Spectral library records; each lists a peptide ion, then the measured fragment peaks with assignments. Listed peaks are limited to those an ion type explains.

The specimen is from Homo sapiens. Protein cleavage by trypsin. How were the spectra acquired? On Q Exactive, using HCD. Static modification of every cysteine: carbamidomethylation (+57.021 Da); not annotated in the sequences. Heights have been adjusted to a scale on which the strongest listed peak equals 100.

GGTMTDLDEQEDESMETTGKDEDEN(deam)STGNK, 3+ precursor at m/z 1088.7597
129.102 79 y1-H2O
130.086 13 y1-NH3
147.112 17 y1
159.076 11 GT internal
186.123 12 GK internal
188.102 17 a3
198.086 37 b3-H2O
201.123 18 DL-CO internal
205.100 21 TM-CO internal
216.097 100 b3
217.079 30 TD internal
229.117 13 DL internal
233.095 22 TM internal
240.097 16 EQ-H2O internal
245.076 39 DE internal
258.107 12 EQ internal
261.155 16 y2
318.177 24 y3
329.127 17 b4-H2O
347.137 17 b4
348.121 16 MTD internal
373.132 14 DEQ internal
419.223 24 y4
430.174 23 b5-H2O
448.184 19 b5
506.255 77 y5
545.200 21 b6-H2O
563.211 18 b6
621.281 39 y6
658.284 23 b7-H2O
676.295 25 b7
748.818 12 y14²⁺
750.323 32 y7
791.318 14 b8
922.375 14 y17²⁺
994.395 13 y9
1044.414 19 y19²⁺
1082.763 82 precursor-H2O³⁺
1109.423 42 y10
1164.442 13 y21-NH3²⁺
1172.961 20 y21²⁺
1237.488 34 y22²⁺
1294.539 18 y12
1294.995 69 y23²⁺
1351.538 31 y24²⁺
1409.049 45 y25²⁺
1459.572 42 y26²⁺
1496.629 13 y14
Posterior probability: 99%

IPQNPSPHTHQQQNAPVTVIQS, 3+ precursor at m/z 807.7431
110.071 8 H immonium
169.133 24 PV-CO internal
173.127 8 VT-CO internal
183.149 9 a2
197.127 14 PV internal
201.122 11 VT internal
211.144 8 b2
216.097 67 y2-H2O
217.081 51 y2-NH3
226.118 26 PQ internal
234.108 71 y2
242.149 37 IQ internal
243.109 7 QN internal
280.164 52 PVT-H2O internal
298.174 16 PVT internal
330.166 7 y3-NH3
340.160 29 PQN internal
347.191 24 y3
453.244 14 b4
683.336 10 b12²⁺
747.359 11 b13²⁺
795.877 7 b14-NH3²⁺
801.747 19 precursor-H2O³⁺
802.073 35 precursor-NH3³⁺
804.385 18 b14²⁺
804.888 24 b14²⁺ M+1
830.900 7 b15-H2O²⁺
831.393 14 b15-NH3²⁺
839.902 100 b15²⁺
888.432 7 b16²⁺
937.961 29 b17²⁺
972.479 8 b9
979.481 45 b18-H2O²⁺
988.485 25 b18²⁺
1029.022 26 b19-H2O²⁺
1038.023 74 b19²⁺
1094.566 74 b20²⁺
1678.788 8 b15
Posterior probability: 99%

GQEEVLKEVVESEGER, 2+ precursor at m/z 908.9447
112.087 7 R-NH3 immonium
158.092 18 a2
169.060 46 b2-NH3
175.118 52 y1
186.087 95 b2
187.070 10 EG internal
201.122 14 EV-CO internal
229.117 22 EV internal
231.097 8 EE-CO internal
241.082 27 EE-H2O internal
242.185 14 LK internal
258.108 9 QE internal
259.091 37 EE internal
298.102 26 b3-NH3
315.129 42 b3
340.148 10 EEV-H2O internal
344.155 8 y3-NH3
358.159 20 EEV internal
361.182 36 y3
371.227 7 LKE internal
426.160 7 b4-H2O
427.140 18 b4-NH3
444.170 34 b4
490.220 7 y4
515.243 12 a5
526.216 7 b5-NH3
543.239 21 b5
577.253 38 y5
581.292 9 y10²⁺
656.321 10 b6
706.298 26 y6
751.884 7 y13²⁺
805.365 45 y7
816.407 13 y14²⁺
899.939 12 precursor-H2O²⁺
904.435 53 y8
913.457 12 b8
1012.524 7 b9
1015.463 11 y9-H2O
1033.474 100 y9
1161.568 84 y10
1274.652 78 y11
1373.724 23 y12
1502.757 11 y13
1631.817 9 y14
Posterior probability: 99%